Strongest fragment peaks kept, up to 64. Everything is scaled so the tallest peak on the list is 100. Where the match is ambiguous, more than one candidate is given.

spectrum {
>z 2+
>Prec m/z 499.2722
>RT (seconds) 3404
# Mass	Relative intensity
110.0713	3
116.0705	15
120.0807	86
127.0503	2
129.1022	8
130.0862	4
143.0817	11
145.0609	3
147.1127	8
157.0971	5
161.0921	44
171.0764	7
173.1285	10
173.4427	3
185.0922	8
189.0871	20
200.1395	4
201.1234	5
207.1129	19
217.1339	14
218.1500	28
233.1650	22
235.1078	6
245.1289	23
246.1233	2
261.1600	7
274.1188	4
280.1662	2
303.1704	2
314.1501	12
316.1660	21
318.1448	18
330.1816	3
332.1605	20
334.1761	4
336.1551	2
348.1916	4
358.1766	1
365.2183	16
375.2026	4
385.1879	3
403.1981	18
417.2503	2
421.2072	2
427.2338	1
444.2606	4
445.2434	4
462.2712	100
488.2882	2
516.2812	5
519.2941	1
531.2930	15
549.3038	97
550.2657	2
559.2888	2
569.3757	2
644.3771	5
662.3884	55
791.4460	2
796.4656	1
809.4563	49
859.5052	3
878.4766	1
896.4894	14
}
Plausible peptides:
1. TSFISPFAK	99%
Calculated monoisotopic mass: 996.5280 Da | Error: +1.8 ppm | Bond coverage: 8 of 8 | Protein match: Bifunctional 3'-phosphoadenosine 5'-phosphosulfate synthase 2 (PAPSS2, O95340) | Location: 119-127 | Species: Homo sapiens | Stretches of unproven order: none
Explained peaks: [(120.0807, "Imm-F"), (129.1022, "y1-H2O"), (130.0862, "y1-NH3"), (147.1127, "y1"), (157.0971, "int SP-CO"), (161.0921, "a2"), (171.0764, "b2-H2O"), (185.0922, "int SP"), (189.0871, "b2"), (200.1395, "y2-H2O"), (201.1234, "y2-NH3"), (207.1129, "int SF-CO"), (217.1339, "int PF-CO"), (218.1500, "y2"), (233.1650, "int FI-CO"), (235.1078, "int SF"), (245.1289, "int PF"), (261.1600, "int FI"), (314.1501, "int SPF-H2O"), (316.1660, "int PFA"), (318.1448, "b3-H2O"), (332.1605, "int SPF"), (336.1551, "b3"), (348.1916, "y3-NH3"), (365.2183, "y3"), (403.1981, "int SPFA"), (444.2606, "y4-H2O"), (445.2434, "y4-NH3"), (462.2712, "y4"), (531.2930, "y5-H2O"), (549.3038, "y5"), (644.3771, "y6-H2O"), (662.3884, "y6"), (791.4460, "y7-H2O"), (809.4563, "y7"), (878.4766, "y8-H2O"), (896.4894, "y8")]

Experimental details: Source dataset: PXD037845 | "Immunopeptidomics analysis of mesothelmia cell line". The sample analysed here came from Homo sapiens. Enzyme field: none; sample not digested. Mass spectrometer: Orbitrap Fusion.